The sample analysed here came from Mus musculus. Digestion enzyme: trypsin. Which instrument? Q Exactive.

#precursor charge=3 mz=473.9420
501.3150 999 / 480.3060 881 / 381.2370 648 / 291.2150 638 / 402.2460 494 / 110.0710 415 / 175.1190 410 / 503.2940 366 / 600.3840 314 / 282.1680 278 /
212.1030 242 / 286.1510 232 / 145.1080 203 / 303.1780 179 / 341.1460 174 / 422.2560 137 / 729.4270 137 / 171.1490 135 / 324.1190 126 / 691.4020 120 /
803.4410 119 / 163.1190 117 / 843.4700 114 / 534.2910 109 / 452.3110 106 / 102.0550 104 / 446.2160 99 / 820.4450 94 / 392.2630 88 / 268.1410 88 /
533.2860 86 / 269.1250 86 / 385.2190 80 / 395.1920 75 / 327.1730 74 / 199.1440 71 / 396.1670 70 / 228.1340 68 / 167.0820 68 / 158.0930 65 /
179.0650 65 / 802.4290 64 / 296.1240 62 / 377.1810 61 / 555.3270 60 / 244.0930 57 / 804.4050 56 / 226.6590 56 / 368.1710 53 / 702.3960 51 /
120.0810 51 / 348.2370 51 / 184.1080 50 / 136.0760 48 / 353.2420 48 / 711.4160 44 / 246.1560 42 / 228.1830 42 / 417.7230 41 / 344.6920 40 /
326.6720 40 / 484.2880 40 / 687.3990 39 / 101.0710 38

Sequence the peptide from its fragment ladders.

Neutral mass 1418.804 Da (precursor m/z 473.9420, 3+).

The y-ion series, read from the C-terminus, with a start of 19.018 (water plus a proton):
y1 175.1190: +156.1012 = R
y2 303.1780: +128.0590 = Q
y3 402.2460: +99.0680 = V
y4 501.3150: +99.0690 = V
y5 600.3840: +99.0690 = V
y6 729.4270: +129.0430 = E
y7 843.4700: +114.0430 = N
Gap between the last y ion and the whole peptide (MH+): 576.34 = a gap that may be C(+57.02) + K(+144.10), after taking off the terminal +144.10 (this step gives no order)

b series, N-terminal residue first, counted from a proton (1.007):
b1 282.1680: +281.1607 = H with the terminal +144.10
b2 381.2370: +99.0690 = V
b3 480.3060: +99.0690 = V
b5 691.4020: +211.0960 = a gap that may be N + P (this step gives no order)
b6 820.4450: +129.0430 = E

Given the precursor mass, the b ion at 480.3060 and the y ion at 843.4700 break bonds that are 97.04 apart: P

This spectrum was matched to [iTRAQ4plex]-HVVPNEVVVQR, which has a computed mass of 1418.812 Da.

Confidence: 0.99
Peak identities: 501.32 y4, 480.31 b3, 381.24 b2, 402.25 y3, 110.07 immonium H, 175.12 y1, 600.38 y5, 282.17 b1, 212.10 int PN, 286.15 y2-17, 145.11 cleaved tag, 303.18 y2, 341.15 int PNE, 729.43 y6, 171.15 int VV-28, 691.40 b5, 843.47 y7, 452.31 a3, 102.06 immonium E, 820.45 b6, 385.22 y3-17, 199.14 int VV, 228.13 int VQ, 158.09 y1-17, 802.43 b6-18, 244.09 int NE, 184.11 int PN-28, 353.24 a2, 711.42 y6-18, 484.29 y4-17, 101.07 immonium Q